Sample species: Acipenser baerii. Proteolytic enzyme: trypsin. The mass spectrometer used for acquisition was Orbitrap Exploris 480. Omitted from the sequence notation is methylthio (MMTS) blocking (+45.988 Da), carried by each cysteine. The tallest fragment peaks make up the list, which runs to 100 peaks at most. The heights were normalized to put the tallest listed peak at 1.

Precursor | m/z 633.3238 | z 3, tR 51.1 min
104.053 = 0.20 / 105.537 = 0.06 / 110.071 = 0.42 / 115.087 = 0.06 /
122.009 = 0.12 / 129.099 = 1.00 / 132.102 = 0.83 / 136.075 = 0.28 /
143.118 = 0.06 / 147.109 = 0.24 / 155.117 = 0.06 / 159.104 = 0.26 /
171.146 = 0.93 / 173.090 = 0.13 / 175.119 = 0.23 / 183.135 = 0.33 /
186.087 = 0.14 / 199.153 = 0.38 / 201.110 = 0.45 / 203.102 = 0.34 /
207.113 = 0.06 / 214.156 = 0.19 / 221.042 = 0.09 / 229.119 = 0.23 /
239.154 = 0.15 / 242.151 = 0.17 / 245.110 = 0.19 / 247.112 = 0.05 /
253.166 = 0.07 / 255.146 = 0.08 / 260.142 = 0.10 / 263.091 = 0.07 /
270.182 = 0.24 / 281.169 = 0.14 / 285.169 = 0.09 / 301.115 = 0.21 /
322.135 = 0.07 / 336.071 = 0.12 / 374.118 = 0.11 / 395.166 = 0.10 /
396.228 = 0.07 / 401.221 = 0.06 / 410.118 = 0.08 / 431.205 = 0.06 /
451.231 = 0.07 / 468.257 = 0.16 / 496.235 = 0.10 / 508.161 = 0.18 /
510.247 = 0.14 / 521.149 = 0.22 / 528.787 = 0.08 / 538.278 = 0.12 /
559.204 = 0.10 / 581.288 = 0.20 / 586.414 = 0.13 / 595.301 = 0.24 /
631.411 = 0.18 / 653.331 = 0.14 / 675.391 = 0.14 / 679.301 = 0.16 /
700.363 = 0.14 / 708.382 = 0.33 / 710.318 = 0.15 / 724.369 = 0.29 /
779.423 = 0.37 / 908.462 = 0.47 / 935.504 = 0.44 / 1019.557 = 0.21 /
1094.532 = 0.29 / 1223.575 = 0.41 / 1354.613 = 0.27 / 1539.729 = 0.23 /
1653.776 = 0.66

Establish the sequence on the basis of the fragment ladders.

In neutral form, the 3+ precursor at m/z 633.3238 has a mass of 1896.950 Da.

The b series goes from the N-terminus, and its starting value is a proton (1.007):
b? 270.182: +269.175 = perhaps L/I + R (order unknown)
b? 401.221: +131.039 = M
b? 538.278: +137.057 = H
b? 595.301: +57.023 = G
b? 708.382: +113.081 = L/I
b? 779.423: +71.041 = A
b? 908.462: +129.039 = E
b? 1094.532: +186.070 = perhaps W, or A + D, or E + G (order unknown)
b? 1223.575: +129.043 = E
b? 1354.613: +131.038 = M
b? 1539.729: +185.116 = perhaps G + K (order unknown)
b? 1653.776: +114.047 = N
Final b -> MH+ less water: 226.17 = tentatively L/I + L/I

These singly charged ions give only part of the sequence: (269.175 Da)MHGLAE(186.070 Da)EM(185.116 Da)N(226.17 Da). I and L are not distinguished.

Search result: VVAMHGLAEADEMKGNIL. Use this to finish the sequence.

269.175 Da is VVA, whose residues add up to 269.174.
186.070 Da is AD, whose residues add up to 186.064.
185.116 Da is KG, whose residues add up to 185.116.
226.17 Da is IL, whose residues add up to 226.168.
Calculated mass 1896.944 Da; observed 1896.950 Da.

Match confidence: 99%
Identified fragments:
132.10	y1
1653.78	b16
908.46	b9
110.07	imm. H
1223.58	b12
779.42	b8
708.38	b7
1094.53	b11
1354.61	b13
270.18	b3
595.30	b6
1539.73	b15
104.05	imm. M
242.15	internal GLA
675.39	y6
538.28	b5
451.23	y8-H2O++
401.22	b4
431.21	internal MKGN